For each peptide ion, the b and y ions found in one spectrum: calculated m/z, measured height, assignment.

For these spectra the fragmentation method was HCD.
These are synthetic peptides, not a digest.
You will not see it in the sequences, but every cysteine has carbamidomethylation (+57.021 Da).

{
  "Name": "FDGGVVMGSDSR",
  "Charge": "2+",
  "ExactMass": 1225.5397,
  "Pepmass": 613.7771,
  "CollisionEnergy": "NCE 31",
  "masses": [175.119, 262.151, 263.103, 320.124, 326.640, 376.174, 377.146, 425.708, 464.210, 476.214, 521.231, 575.282, 652.272, 706.323, 751.340, 850.409, 907.430, 964.452, 1079.479],
  "heights": [30, 392, 253, 91, 4, 13, 231, 3, 47, 171, 507, 44, 743, 8, 999, 112, 77, 282, 105],
  "annotation": ["y1", "y2", "b2", "b3", "y6++", "y7++", "b4", "y8++", "y4", "b5", "y5", "b6", "y6", "b7", "y7", "y8", "y9", "y10", "y11"]
}

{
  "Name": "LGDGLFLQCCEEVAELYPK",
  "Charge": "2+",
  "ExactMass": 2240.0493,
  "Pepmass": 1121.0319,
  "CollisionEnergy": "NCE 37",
  "masses": [147.113, 171.113, 244.166, 286.140, 343.161, 407.229, 456.245, 520.313, 603.314, 649.356, 720.393, 819.461, 844.456, 948.504, 1077.546, 1237.577, 1397.608, 1422.603, 1525.666, 1638.750],
  "heights": [169, 107, 999, 244, 330, 313, 101, 101, 93, 87, 166, 69, 32, 42, 34, 35, 54, 23, 34, 28],
  "annotation": ["y1", "b2", "y2", "b3", "b4", "y3", "b5", "y4", "b6", "y5", "y6", "y7", "b8", "y8", "y9", "y10", "y11", "b12", "y12", "y13"]
}

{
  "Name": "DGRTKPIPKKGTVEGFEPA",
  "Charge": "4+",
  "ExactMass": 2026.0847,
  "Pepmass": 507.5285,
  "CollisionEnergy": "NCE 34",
  "masses": [173.056, 187.108, 279.653, 328.180, 329.157, 384.722, 388.208, 430.204, 433.248, 460.277, 497.296, 503.291, 522.298, 558.299, 561.343, 571.321, 589.854, 614.335, 640.378, 655.352, 689.912, 754.433, 768.436, 782.944, 856.478, 993.584],
  "heights": [4, 999, 10, 85, 14, 230, 5, 8, 7, 10, 20, 27, 106, 111, 12, 245, 6, 159, 26, 8, 49, 55, 127, 97, 80, 7],
  "annotation": ["b2", "y2", "b5++", "b6++", "b3", "b7++", "y11+++", "b4", "b8++", "b13+++", "b9++", "b14+++", "b15+++", "b5", "b10++", "b16+++", "b11++", "b17+++", "b12++", "b6", "b13++", "b14++", "b7", "b15++", "b16++", "b9"]
}